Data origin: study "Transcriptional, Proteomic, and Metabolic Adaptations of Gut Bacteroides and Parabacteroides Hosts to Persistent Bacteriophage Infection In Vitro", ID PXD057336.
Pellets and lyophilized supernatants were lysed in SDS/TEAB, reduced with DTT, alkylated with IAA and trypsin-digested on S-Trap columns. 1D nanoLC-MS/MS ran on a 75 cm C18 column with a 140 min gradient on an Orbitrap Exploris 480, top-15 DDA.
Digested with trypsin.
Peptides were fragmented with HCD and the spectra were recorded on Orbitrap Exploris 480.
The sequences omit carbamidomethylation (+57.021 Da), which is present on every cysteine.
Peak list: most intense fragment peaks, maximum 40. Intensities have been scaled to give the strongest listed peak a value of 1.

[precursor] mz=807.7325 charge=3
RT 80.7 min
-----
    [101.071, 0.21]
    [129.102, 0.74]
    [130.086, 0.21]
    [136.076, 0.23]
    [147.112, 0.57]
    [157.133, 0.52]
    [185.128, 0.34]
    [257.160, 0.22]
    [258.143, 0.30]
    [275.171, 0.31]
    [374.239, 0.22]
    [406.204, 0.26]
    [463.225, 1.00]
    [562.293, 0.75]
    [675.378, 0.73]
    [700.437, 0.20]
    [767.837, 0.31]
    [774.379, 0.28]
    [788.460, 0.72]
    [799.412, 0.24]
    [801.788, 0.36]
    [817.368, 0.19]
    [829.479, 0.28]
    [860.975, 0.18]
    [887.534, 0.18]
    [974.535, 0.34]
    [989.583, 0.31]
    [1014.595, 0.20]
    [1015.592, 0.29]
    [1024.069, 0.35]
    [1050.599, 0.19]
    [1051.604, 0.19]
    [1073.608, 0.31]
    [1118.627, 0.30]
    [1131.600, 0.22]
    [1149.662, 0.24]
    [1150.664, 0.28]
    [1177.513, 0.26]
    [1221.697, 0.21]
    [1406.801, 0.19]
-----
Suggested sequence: KAMSDAGLSNSDIDEVILVGGSSR, probability 90%
Precursor mass error: -4.0 ppm
Intensity explained: 39%
Cleavages seen: 9 of 23
Neutral mass: 2420.176 Da
Order not fixed by the main ion series: K1-L8, S9-D12, D14-E15, G21-R24
Marked peaks: y4 = 406.204, y5 = 463.225, y6 = 562.293, y7 = 675.378, y8 = 788.460, y9 = 887.534, y11 = 1131.600, b8 = 774.379, b12 = 1177.513, b15^2+ = 767.837, b16^2+ = 817.368, int GLS = 258.143
Further peaks fit a co-eluting peptide: AIEEPLRQIVANAGKEGAVVVQK/3 at m/z 807.13, with y1 = 147.112, b2 = 185.128, y2 = 275.171, y3 = 374.239, y7 = 700.437, y8 = 829.479, y10 = 1014.595, b9 = 1050.599, b10 = 1149.662